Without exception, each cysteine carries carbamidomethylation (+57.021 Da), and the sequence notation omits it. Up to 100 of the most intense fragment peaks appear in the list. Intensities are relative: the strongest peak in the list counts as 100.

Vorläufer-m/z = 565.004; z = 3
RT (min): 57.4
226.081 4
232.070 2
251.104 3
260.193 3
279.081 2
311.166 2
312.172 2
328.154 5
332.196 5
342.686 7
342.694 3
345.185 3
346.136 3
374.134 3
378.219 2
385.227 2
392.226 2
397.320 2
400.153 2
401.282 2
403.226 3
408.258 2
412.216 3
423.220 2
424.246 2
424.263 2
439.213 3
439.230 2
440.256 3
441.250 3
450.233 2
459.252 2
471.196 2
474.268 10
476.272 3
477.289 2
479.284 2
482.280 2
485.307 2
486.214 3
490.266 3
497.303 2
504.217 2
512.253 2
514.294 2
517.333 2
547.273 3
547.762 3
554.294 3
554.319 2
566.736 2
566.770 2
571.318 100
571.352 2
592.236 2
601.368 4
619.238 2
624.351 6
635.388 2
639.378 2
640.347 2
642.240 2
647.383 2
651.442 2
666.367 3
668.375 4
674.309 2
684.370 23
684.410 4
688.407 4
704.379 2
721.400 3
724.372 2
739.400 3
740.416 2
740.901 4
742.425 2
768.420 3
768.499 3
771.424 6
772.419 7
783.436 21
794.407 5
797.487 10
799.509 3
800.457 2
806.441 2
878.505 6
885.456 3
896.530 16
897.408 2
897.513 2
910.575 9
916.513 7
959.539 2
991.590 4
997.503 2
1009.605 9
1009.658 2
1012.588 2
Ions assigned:
ion	m/z
y_3+	332.196
b_7++	342.686
b_8++	392.226
y_4+	403.226
b_9-NH3++	440.256
KPNT internal	441.250
y_5+	474.268
y_6-NH3+	554.294
y_6+	571.318
b_12-H2O++	601.368
b_7-H2O+	666.367
b_7+	684.370
y_7+	684.410
b_8+	783.436
y_8+	797.487
b_9-H2O+	878.505
b_9+	896.530
y_9+	910.575
b_10-H2O+	991.590
b_10+	1009.605
y_10+	1009.658
Top hit: SGVKPNTVLLIPAAANK
Chance of being right: 0.99
Modifications: none
Chemical formula: C76H133N21O22
Share of listed intensity explained: 54%
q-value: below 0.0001
Source protein: Amino acid/amide ABC transporter substrate-binding protein, HAAT family (SAMN05444388_105126, A0A1M5NUA1)
Taxon: Flavobacterium johnsoniae
Measured neutral mass: 1691.990 Da
Residues whose order the peaks leave open: S1-T7, A15-K17

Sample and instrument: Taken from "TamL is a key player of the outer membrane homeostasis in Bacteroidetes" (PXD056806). Organism: Flavobacterium johnsoniae. Conditions of this sample: medium: CYE medium. The digesting enzyme was trypsin. The instrument in this experiment was timsTOF Pro.